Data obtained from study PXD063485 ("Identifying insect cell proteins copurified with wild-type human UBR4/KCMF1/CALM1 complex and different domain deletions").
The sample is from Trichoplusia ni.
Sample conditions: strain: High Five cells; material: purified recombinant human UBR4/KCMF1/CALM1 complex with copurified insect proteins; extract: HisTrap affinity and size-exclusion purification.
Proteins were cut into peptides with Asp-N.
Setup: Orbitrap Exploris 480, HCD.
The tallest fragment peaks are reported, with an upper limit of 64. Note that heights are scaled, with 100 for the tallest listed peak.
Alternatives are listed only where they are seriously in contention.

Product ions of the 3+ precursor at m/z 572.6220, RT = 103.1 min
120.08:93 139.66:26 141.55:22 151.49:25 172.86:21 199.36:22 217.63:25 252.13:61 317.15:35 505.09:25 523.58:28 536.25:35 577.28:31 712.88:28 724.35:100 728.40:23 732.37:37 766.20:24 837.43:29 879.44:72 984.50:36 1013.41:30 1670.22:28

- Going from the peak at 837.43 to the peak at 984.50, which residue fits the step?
  They sit 147.07 apart, and that matches phenylalanine (F) (residue mass 147.07).

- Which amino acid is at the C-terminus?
  Cysteine (C).

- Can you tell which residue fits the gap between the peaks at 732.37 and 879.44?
  Between the peaks lies a gap of 147.07, matching phenylalanine (F), for which the residue mass is 147.07.

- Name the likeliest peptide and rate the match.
  - DYRTPVFIFERLC[+57.0215] (prob. 0.99)

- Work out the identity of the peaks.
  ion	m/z
immonium F	120.08
b5^2	317.15
b4	536.25
y4	577.28
y5	724.35
b6	732.37
y6	837.43
b7	879.44
y7	984.50

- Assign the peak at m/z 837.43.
  Peak at m/z 837.43, assigned y6: the last 6 residues (IFERLC), charge 1+.

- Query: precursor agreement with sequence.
  A theoretical m/z of 572.6240 puts the error at -3.5 ppm.